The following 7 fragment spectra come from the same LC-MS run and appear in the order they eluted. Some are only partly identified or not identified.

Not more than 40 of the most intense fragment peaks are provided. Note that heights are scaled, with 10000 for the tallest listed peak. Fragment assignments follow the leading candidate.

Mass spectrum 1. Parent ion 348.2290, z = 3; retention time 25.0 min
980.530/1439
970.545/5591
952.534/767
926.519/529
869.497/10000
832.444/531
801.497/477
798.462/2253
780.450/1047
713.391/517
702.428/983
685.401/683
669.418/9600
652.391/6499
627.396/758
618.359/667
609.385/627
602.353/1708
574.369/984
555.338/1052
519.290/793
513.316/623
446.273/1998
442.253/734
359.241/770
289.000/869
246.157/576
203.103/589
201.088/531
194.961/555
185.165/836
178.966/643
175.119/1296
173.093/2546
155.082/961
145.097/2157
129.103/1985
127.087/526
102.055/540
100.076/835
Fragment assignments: no ion series assigned
Potential peptides: unknown

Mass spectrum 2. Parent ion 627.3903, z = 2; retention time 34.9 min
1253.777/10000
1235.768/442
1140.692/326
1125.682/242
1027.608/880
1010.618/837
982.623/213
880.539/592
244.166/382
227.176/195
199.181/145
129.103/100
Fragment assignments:
244.166: y2
880.539: y8
1027.608: y9
1140.692: y10
227.176: b2
1010.618: b9
129.103: y1-H2O
199.181: a2
982.623: a9
1253.777: p
Potential peptides:
1. ILFPRKPSAPK	0.90

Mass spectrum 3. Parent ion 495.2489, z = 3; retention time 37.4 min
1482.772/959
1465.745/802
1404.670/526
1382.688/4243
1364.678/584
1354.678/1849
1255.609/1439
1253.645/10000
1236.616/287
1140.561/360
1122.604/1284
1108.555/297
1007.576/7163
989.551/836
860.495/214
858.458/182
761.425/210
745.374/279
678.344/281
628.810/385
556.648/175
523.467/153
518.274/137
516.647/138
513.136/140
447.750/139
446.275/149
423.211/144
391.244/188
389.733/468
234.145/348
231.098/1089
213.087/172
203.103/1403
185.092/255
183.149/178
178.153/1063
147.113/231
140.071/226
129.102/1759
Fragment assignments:
391.244: y6 2+
1007.576: y8
1122.604: y9
1253.645: y10
1382.688: y11
231.098: b2
1236.616: y10-NH3
1364.678: y11-H2O
213.087: b2-H2O
203.103: a2
423.211: int(ERH)
Potential peptides:
1. TEMDPERHRSIL	0.90

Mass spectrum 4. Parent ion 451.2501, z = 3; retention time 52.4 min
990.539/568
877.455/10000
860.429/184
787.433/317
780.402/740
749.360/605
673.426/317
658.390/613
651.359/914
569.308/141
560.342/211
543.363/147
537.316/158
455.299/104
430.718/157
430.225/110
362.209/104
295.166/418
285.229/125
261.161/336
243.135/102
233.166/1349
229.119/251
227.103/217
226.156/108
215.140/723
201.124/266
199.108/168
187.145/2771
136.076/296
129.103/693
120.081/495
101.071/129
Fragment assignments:
537.316: y4
651.359: y5
780.402: y6
877.455: y7
990.539: y8
569.308: y9 2+
215.140: b2
362.209: b3
129.103: y1-H2O
860.429: y7-NH3
430.225: y7-H2O 2+
430.718: y7-NH3 2+
187.145: a2
199.108: int(PE-CO)
227.103: int(PE)
233.166: int(LF-CO)
261.161: int(LF)
120.081: imm. F
Potential peptides:
1. TLFIPENSFRK	0.99

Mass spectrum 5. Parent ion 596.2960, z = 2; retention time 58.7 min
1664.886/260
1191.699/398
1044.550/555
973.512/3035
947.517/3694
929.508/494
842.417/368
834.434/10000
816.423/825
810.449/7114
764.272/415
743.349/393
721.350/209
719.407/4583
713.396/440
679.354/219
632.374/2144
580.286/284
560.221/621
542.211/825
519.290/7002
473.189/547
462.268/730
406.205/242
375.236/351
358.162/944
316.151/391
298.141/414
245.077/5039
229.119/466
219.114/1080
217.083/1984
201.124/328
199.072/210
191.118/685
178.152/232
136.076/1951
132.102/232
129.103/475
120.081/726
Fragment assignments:
132.102: y1
375.236: y3
462.268: y4
519.290: y5
632.374: y6
719.407: y7
834.434: y8
947.517: y9
245.077: b2
358.162: b3
473.189: b4
560.221: b5
816.423: y8-H2O
929.508: y9-H2O
542.211: b5-H2O
217.083: a2
201.124: int(SI)
229.119: int(ID)
298.141: int(IDS-H2O)
316.151: int(IDS)
Potential peptides:
1. DEIDSIGSSRL	0.99
Likely also present: FAYPNRPDVL (2+, m/z 596.31): b2 219.114, y6 713.396, y7 810.449, y8 973.512, y9 1044.550

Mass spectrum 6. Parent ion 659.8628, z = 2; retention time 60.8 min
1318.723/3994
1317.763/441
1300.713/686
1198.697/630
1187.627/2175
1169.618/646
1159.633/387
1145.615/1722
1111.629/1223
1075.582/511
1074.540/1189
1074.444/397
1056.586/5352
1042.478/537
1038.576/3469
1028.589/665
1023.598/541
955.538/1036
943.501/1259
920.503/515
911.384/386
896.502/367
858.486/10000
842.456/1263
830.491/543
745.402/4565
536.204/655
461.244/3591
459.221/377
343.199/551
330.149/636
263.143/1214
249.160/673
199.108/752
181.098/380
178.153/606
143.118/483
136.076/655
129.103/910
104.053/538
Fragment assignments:
263.143: y2
461.244: y4
745.402: b6
858.486: b7
955.538: b8
1056.586: b9
1187.627: b10
1038.576: b9-H2O
1169.618: b10-H2O
830.491: a7
1028.589: a9
1159.633: a10
1318.723: p
181.098: int(TP-H2O)
199.108: int(TP)
330.149: int(PTM)
104.053: imm. M
Potential peptides:
1. KRFTPDIPTML	0.99

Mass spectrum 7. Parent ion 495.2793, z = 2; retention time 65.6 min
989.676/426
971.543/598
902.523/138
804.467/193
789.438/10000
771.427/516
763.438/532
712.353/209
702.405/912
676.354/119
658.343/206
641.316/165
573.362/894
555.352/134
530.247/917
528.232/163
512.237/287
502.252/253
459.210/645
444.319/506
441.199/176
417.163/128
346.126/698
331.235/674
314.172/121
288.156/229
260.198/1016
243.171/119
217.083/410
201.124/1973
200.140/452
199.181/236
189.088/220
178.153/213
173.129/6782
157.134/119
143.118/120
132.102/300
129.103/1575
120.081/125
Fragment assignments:
132.102: y1
260.198: y2
331.235: y3
444.319: y4
573.362: y5
702.405: y6
789.438: y7
902.523: y8
201.124: b2
288.156: b3
243.171: y2-NH3
555.352: y5-H2O
771.427: y7-H2O
528.232: b5-H2O
641.316: b6-H2O
712.353: b7-H2O
173.129: a2
189.088: int(SE-CO)
200.140: int(AK)
217.083: int(SE)
314.172: int(ELA)
346.126: int(SEE)
459.210: int(LSEE)
Potential peptides:
1. SLSEELAKL	0.99

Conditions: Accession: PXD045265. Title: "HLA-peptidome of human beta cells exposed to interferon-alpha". Species: Homo sapiens. The sample: strain: ECN90 beta-cell line; material: pancreatic beta cells; treatment: interferon-alpha; fraction: odd HPLC fractions pool. These peptides were analyzed without prior protease digestion. Instrument of acquisition: Q Exactive HF.